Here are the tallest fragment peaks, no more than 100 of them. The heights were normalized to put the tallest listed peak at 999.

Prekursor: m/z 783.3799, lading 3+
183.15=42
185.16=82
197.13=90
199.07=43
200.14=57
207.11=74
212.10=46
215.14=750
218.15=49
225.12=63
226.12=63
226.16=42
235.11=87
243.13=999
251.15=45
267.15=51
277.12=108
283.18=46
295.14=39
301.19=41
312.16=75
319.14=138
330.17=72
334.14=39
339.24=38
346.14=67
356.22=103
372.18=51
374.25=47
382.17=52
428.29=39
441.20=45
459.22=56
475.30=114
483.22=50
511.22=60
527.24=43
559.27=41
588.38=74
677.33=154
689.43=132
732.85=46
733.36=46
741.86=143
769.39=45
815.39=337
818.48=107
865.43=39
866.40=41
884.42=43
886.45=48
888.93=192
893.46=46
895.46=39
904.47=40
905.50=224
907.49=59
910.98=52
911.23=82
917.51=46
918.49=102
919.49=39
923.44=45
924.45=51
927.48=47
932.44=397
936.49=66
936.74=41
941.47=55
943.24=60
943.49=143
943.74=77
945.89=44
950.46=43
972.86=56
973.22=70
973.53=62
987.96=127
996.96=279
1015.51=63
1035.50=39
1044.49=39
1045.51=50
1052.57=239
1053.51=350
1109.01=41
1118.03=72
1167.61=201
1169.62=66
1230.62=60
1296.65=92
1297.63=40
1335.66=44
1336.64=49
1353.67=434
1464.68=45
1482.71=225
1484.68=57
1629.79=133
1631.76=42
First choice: IEIESFFEGEDFSETLTRAK
Chance of being right: 99%
Mods: none
Elemental formula: C105H158N24O37
Explained intensity: 69%
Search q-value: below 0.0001
From protein: Endoplasmic reticulum chaperone BiP (Hspa5, P20029)
Protein positions: 308-327
Measured neutral mass: 2347.118 Da
Stretches of unproven order: A19-K20
Assigned peaks: {"y2+": 218.15, "y3+": 374.25, "y4+": 475.30, "y5+": 588.38, "y6+": 689.43, "y7+": 818.48, "y8+": 905.50, "y9+": 1052.57, "y10+": 1167.61, "y11+": 1296.65, "y12+": 1353.67, "y12++": 677.33, "y13+": 1482.71, "y13++": 741.86, "y14+": 1629.79, "y14++": 815.39, "y15++": 888.93, "y16++": 932.44, "y17++": 996.96, "y18++": 1053.51, "y19++": 1118.03, "b2+": 243.13, "b3+": 356.22, "y2-H2O+": 200.14, "y12-H2O+": 1335.66, "y12-NH3+": 1336.64, "y13-H2O+": 1464.68, "y13-H2O++": 732.85, "y16-H2O++": 923.44, "y17-H2O++": 987.96, "y18-H2O++": 1044.49, "y19-H2O++": 1109.01, "b2-H2O+": 225.12, "a2+": 215.14, "internal SF-CO": 207.11, "internal SF": 235.11, "internal FE": 277.12, "internal IES-H2O": 312.16, "internal IES": 330.17, "internal FEG": 334.14, "internal EIE": 372.18, "internal SFF": 382.17, "internal ESFF": 511.22}

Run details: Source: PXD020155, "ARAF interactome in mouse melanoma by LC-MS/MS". Derived from Mus musculus. Sample details: strain: NRAS-mutated mouse melanoma cells; material: cultured melanoma cells; medium: HAM F-12 with 10% fetal bovine serum; extract: anti-ARAF immunoprecipitation, on-bead tryptic digest. Proteins were cut into peptides with trypsin. Recorded with HCD fragmentation (instrument: Q Exactive HF-X).